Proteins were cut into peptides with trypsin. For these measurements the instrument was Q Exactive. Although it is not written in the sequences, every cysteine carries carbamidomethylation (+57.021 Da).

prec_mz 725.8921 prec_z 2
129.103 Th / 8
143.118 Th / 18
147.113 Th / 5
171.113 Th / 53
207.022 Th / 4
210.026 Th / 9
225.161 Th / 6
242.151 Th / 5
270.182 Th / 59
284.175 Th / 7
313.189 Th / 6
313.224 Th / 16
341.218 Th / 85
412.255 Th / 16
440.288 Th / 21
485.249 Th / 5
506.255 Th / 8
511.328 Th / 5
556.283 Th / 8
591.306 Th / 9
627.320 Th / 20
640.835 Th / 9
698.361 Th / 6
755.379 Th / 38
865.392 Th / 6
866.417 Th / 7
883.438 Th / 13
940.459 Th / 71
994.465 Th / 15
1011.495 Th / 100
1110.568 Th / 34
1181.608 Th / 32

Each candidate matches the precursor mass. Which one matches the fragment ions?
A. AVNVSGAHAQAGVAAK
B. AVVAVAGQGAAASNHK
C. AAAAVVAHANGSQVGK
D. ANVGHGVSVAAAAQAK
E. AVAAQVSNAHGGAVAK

The peptide is AVVAVAGQGAAASNHK (B).

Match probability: 0.99
Peak labels:
- 147.113: y1
- 284.175: y2
- 485.249: y4
- 556.283: y5
- 627.320: y6
- 698.361: y7
- 755.379: y8
- 883.438: y9
- 940.459: y10
- 1011.495: y11
- 506.255: y11++
- 1110.568: y12
- 1181.608: y13
- 591.306: y13++
- 640.835: y14++
- 171.113: b2
- 270.182: b3
- 341.218: b4
- 440.288: b5
- 511.328: b6
- 129.103: y1-H2O
- 866.417: y9-NH3
- 994.465: y11-NH3
- 143.118: a2
- 313.224: a4
- 242.151: AVA internal